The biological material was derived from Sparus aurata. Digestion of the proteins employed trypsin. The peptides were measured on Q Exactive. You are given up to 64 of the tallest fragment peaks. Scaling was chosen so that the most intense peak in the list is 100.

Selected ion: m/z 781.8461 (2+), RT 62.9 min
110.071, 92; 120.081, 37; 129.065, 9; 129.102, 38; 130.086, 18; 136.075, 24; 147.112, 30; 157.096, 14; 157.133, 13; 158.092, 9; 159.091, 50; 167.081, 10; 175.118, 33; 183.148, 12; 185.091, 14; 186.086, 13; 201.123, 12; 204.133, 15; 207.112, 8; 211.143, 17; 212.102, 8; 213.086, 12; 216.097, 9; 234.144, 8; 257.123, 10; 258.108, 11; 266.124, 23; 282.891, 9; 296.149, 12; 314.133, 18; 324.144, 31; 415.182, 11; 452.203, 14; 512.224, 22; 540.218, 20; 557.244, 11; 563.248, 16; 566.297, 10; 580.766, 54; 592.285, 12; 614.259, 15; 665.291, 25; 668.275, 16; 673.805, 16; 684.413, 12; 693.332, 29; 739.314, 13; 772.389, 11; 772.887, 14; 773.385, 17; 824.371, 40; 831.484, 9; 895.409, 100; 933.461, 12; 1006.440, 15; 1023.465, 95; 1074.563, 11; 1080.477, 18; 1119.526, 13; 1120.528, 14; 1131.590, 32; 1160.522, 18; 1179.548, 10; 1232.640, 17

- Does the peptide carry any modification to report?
  No.

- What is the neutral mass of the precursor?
  Computed: 1561.678 Da. Method: (m/z − 1.00728) × 2.

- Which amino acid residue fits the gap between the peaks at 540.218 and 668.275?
  A difference of 128.057 is observed; it matches glutamine (Q), residue mass 128.059.

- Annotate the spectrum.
    175.118 y1 +R
  592.285 y5
  693.332 y6 +T
  824.371 y7 +M
  895.409 y8 +A
  1023.465 y9 +Q
  1160.522 y10 +H
  580.766 y10^2
  673.805 y11^2 +W
  540.218 b4
  668.275 b5 +Q
  739.314 b6 +A
  158.092 y1-NH3
  1006.440 y9-NH3
  665.291 y11-NH3^2
  512.224 a4
  266.124 internal HQ
  296.149 internal WH-CO
  324.144 internal WH
  452.203 internal WHQ
  110.071 immonium H
  159.091 immonium W

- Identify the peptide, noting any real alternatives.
  TDWHQAMTGMTQR
Chance of being right: 99%

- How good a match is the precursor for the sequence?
  The theoretical value, m/z 781.8456, yields a relative error of +0.7 ppm.

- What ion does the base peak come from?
  m/z 895.409 corresponds to y8, i.e. the last 8 residues (AMTGMTQR), charge 1+.

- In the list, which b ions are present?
  b4, b5 and b6.